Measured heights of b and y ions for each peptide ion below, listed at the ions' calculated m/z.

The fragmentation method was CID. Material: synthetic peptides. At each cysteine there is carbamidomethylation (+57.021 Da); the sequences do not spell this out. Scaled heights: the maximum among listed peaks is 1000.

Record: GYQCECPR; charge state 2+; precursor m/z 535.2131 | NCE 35
175.119 <28> (y1) | 221.092 <132> (b2) | 272.172 <409> (y2) | 281.126 <1> (y4^2) | 349.151 <134> (b3) | 361.141 <4> (y5^2) | 425.171 <1000> (y6^2) | 432.202 <394> (y3) | 506.702 <47> (y7^2) | 509.181 <118> (b4)
561.245 <295> (y4) | 638.224 <139> (b5) | 721.276 <823> (y5) | 798.255 <198> (b6) | 849.334 <214> (y6) | 895.307 <12> (b7)

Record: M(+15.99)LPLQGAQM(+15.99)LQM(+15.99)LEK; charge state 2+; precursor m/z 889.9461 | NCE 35
261.127 <7> (b2) | 276.155 <8> (y2) | 358.180 <8> (b3) | 389.239 <22> (y3) | 471.264 <20> (b4) | 536.275 <44> (y4) | 562.278 <1> (y9^2) | 599.322 <44> (b5) | 654.818 <30> (y11^2) | 656.344 <28> (b6)
664.333 <47> (y5) | 711.360 <4> (y12^2) | 759.886 <1000> (y13^2) | 777.417 <37> (y6) | 816.428 <7> (y14^2) | 855.439 <28> (b8) | 924.453 <48> (y7) | 1002.475 <21> (b9) | 1052.511 <58> (y8) | 1115.559 <35> (b10)
1123.549 <30> (y9) | 1180.570 <223> (y10) | 1243.617 <37> (b11) | 1308.629 <50> (y11) | 1390.653 <21> (b12) | 1421.713 <8> (y12) | 1503.737 <17> (b13) | 1518.766 <78> (y13) | 1631.849 <1> (y14) | 1632.779 <20> (b14)

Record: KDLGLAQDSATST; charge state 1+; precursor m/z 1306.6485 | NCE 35
379.182 <3> (y4) | 414.235 <16> (b4) | 466.214 <20> (y5) | 527.319 <83> (b5) | 581.241 <33> (y6) | 598.356 <221> (b6) | 709.300 <112> (y7) | 726.414 <240> (b7) | 780.337 <50> (y8) | 841.441 <1000> (b8)
893.421 <32> (y9) | 928.473 <195> (b9) | 950.443 <50> (y10) | 999.511 <581> (b10) | 1063.527 <164> (y11) | 1100.558 <662> (b11) | 1178.554 <42> (y12) | 1187.590 <767> (b12)